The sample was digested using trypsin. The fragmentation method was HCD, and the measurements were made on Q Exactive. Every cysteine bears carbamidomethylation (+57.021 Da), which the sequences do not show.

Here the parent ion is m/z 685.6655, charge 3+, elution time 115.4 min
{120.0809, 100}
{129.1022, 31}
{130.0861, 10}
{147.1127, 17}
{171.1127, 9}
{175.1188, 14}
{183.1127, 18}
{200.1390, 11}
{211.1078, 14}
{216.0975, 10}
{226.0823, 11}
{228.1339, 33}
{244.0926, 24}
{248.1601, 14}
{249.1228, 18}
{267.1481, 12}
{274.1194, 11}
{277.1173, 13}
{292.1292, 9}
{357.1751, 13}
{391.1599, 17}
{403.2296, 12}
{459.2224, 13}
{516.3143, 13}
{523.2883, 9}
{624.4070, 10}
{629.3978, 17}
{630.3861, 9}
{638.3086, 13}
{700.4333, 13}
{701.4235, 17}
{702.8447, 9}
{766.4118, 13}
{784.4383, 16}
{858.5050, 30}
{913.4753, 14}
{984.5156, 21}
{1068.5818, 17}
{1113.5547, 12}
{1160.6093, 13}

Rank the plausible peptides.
{"INEFFGSFEAFKDQFTK": "confident"}

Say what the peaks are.
y1 +K at 147.1127 | y2 +T at 248.1601 | y4 +QF at 523.2883 | y5 +D at 638.3086 | y6 +K at 766.4118 | y7 +F at 913.4753 | y8 +A at 984.5156 | y9 +E at 1113.5547 | y12++ +GSF at 702.8447 | b2 +IN at 228.1339 | b3 +E at 357.1751 | y1-H2O at 129.1022 | y1-NH3 at 130.0861 | b2-NH3 at 211.1078 | a2 at 200.1390 | internal-NE-CO at 216.0975 | internal-NE-H2O at 226.0823 | internal-NE at 244.0926 | internal-FT at 249.1228 | internal-FGS-H2O at 274.1194 | internal-EF at 277.1173 | internal-FGS at 292.1292 | internal-NEF at 391.1599 | imm. F at 120.0809

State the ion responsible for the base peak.
Peak at m/z 120.0809, assigned imm. F: the immonium ion of phenylalanine.

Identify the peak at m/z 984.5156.
m/z 984.5156 is y8: the last 8 residues (AFKDQFTK), charge 1+.